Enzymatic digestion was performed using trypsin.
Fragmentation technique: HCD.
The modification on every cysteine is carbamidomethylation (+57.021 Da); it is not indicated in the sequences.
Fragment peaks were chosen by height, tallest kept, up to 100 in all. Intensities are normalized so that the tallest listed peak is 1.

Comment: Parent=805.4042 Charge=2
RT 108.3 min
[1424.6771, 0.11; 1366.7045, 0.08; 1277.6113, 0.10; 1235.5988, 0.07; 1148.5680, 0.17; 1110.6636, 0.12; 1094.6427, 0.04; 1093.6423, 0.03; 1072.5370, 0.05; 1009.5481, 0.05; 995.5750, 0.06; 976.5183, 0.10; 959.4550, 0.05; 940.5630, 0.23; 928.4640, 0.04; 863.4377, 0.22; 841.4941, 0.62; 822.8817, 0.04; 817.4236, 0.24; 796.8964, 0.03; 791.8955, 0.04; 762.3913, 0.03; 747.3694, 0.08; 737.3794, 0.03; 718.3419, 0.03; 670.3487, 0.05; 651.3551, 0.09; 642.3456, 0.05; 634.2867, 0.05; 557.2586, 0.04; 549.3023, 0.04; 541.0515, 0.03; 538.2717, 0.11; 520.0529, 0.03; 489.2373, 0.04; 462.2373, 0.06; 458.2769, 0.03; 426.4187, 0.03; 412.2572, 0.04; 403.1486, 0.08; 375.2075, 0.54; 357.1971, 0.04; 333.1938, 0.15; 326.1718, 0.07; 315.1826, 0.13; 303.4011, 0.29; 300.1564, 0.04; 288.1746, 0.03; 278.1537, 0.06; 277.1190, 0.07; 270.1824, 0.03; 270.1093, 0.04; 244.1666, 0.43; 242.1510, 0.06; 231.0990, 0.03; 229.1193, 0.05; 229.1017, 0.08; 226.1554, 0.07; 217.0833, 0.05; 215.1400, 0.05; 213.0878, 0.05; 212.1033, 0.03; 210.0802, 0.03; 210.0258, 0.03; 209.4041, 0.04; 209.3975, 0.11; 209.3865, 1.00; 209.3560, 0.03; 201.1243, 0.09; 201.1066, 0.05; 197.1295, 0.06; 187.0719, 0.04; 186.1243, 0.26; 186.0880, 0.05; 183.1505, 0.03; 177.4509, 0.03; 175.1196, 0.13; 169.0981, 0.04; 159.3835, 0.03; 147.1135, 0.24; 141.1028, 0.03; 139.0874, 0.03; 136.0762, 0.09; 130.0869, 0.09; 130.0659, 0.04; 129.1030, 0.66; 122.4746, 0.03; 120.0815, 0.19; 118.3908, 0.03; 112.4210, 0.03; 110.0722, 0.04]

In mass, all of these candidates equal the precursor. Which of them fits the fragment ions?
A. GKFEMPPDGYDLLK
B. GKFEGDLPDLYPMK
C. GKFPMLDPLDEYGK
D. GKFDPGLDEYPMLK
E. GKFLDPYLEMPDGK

B.

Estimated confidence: 0.99
Fragment ions:
- 120.0815: immonium F
- 129.1030: y1-18
- 130.0869: y1-17
- 136.0762: immonium Y
- 147.1135: y1
- 169.0981: b2-17
- 186.1243: b2
- 278.1537: y2
- 315.1826: b3-18
- 326.1718: int(DLP)
- 333.1938: b3
- 357.1971: y3-18
- 375.2075: y3
- 462.2373: b4
- 489.2373: int(PDLY)
- 538.2717: y4
- 634.2867: b6
- 651.3551: y5
- 747.3694: b7
- 796.8964: parent-17^2
- 863.4377: y7
- 959.4550: b9
- 976.5183: y8
- 1072.5370: b10
- 1148.5680: y10
- 1235.5988: b11
- 1277.6113: y11
- 1424.6771: y12